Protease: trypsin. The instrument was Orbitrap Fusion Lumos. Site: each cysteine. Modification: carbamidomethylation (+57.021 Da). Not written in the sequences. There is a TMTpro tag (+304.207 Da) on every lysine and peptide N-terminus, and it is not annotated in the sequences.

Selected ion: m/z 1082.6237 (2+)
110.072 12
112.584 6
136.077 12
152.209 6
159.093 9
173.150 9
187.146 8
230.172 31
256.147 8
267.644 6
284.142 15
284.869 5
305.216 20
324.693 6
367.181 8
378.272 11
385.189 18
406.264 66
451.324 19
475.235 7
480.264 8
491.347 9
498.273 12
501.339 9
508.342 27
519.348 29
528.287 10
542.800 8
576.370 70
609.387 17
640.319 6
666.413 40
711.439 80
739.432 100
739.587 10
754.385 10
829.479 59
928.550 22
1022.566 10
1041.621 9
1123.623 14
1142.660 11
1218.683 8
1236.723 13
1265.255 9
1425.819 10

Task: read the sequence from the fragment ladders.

Precursor neutral mass is 2163.233 Da (m/z 1082.6237, charge state 2+).

With water plus a proton (19.018) as the starting point, the y ladder from the C-terminus reads:
y1 451.324: +432.306 = K(+304.21)
y2 508.342: +57.018 = G
y3 609.387: +101.045 = T
y4 666.413: +57.026 = G
y5 829.479: +163.066 = Y
y6 928.550: +99.071 = V
y7 1041.621: +113.071 = L/I
y8 1142.660: +101.039 = T
Remaining mass between the last y ion and MH+: 1021.58 = an open gap

b ions in order from the N-terminus, measured from a proton (1.007):
b1 406.264: +405.257 = T with the terminal +304.21
b2 519.348: +113.084 = L/I
b3 576.370: +57.022 = G
b4 739.432: +163.062 = Y
b6 1022.566: +283.134 = a gap that may be P + W (this step gives no order)
b7 1123.623: +101.057 = T

The steps fix TLGY[283.134]TLVYGTGK, where a mass stands for residues that they leave open. L = Leu or Ile.

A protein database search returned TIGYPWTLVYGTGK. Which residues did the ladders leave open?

283.134: PW, 283.132 by calculation
Whole peptide: calculated 2163.223 Da, measured 2163.233.

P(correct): 0.99
Assignments:
  136.077 imm(Y)
  159.093 imm(W)
  256.147 int(PW-CO)
  284.142 int(PW)
  305.216 intact tag
  367.181 int(PWT-H2O)
  378.272 a1
  385.189 int(PWT)
  406.264 b1
  451.324 y1
  491.347 a2
  498.273 int(PWTL)
  501.339 b2-H2O
  508.342 y2
  519.348 b2
  576.370 b3
  609.387 y3
  666.413 y4
  711.439 a4
  739.432 b4
  829.479 y5
  928.550 y6
  1022.566 b6
  1041.621 y7
  1123.623 b7
  1142.660 y8
  1218.683 b8-H2O
  1425.819 y10